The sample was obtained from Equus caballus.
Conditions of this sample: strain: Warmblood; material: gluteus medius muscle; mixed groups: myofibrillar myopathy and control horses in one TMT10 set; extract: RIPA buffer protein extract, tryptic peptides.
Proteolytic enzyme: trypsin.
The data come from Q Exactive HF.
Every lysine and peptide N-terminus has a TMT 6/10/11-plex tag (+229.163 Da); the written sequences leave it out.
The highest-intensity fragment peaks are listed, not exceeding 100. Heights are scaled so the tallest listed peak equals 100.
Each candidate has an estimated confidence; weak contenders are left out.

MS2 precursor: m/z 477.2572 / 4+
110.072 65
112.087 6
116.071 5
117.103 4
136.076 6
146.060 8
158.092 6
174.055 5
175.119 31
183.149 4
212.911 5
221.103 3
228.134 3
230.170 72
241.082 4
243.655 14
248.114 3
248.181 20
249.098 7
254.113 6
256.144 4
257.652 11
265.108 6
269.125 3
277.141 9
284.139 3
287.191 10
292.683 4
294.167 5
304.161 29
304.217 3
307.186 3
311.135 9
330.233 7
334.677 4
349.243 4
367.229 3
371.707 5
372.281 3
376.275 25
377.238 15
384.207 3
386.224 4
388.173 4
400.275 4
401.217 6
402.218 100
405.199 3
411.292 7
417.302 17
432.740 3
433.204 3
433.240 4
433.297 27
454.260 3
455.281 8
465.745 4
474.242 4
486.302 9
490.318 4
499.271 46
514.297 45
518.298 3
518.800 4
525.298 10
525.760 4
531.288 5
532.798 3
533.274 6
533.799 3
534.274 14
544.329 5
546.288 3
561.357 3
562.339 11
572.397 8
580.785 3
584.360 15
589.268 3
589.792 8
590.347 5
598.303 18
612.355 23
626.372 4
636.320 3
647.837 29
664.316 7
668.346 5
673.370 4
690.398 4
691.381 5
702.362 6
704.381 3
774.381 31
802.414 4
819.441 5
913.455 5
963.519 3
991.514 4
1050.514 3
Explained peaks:
- y_1, 175.119
- y_2, 304.161
- y_3, 433.204
- y_4, 546.288
- y_6, 774.381
- y_7 2+, 465.745
- y_8 2+, 534.274
- y_9 2+, 598.303
- y_10 2+, 647.837
- y_11 2+, 704.381
- b_1, 287.191
- b_2, 402.218
- b_3, 499.271
- b_4, 612.355
- y_1-NH3, 158.092
- y_7-NH3, 913.455
- y_8-NH3, 1050.514
- y_8-NH3 2+, 525.760
- y_9-NH3 2+, 589.792
- b_2-H2O, 384.207
- a_4, 584.360
- internal-VQ, 228.134
- internal-HR, 294.167
- H immonium, 110.072
- R-NH3 immonium, 112.087
- whole tag, 230.170
Peptide call: GDPIVQHRPMLEER
ID confidence: 0.99
Modified residues: only the fixed ones
Chemical formula: C79[13C]4H137N24[15N]O24S
Theoretical neutral mass: 1905.0094 Da
Intensity explained: 52%
Cleavages seen: 12 of 13
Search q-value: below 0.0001
Observed mass: 1905.000 Da
Residues the ladder does not order: P9-M10